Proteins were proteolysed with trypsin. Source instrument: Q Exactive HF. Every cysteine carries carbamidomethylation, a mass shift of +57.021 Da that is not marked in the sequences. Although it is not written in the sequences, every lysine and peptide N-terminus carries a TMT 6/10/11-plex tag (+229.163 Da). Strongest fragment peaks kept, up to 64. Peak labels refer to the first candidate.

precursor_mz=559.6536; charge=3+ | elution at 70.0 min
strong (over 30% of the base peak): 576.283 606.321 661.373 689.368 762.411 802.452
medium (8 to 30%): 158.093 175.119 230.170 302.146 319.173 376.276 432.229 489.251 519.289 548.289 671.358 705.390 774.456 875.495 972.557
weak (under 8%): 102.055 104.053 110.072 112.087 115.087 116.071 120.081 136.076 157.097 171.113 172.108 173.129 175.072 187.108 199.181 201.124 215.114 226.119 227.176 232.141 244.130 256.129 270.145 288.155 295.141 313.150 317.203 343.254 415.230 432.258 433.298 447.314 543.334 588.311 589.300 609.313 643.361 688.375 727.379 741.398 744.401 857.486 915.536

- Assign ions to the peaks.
  175.12,y1 +R
232.14,y2 +G
319.17,y3 +S
432.26,y4 +L
519.29,y5 +S
606.32,y6 +S
705.39,y7 +V
762.41,y8 +G
875.50,y9 +L
317.20,b1 +S
432.23,b2 +D
489.25,b3 +G
576.28,b4 +S
689.37,b5 +L
802.45,b6 +L
915.54,b7 +L
972.56,b8 +G
158.09,y1-NH3
215.11,y2-NH3
302.15,y3-NH3
415.23,y4-NH3
588.31,y6-H2O
589.30,y6-NH3
744.40,y8-H2O
857.49,y9-H2O
671.36,b5-H2O
548.29,a4
661.37,a5
774.46,a6
157.10,internal-GV
171.11,internal-LG
173.13,internal-SL-CO
175.07,internal-SS
187.11,internal-VS
199.18,internal-LL-CO
201.12,internal-SL
226.12,internal-GVS-H2O
227.18,internal-LL
244.13,internal-GVS
270.15,internal-SSL-H2O
288.16,internal-SSL
112.09,imm(R-NH3)
230.17,tag ion

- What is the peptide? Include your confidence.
  SDGSLLLGVSSLSGR
P(correct): 0.99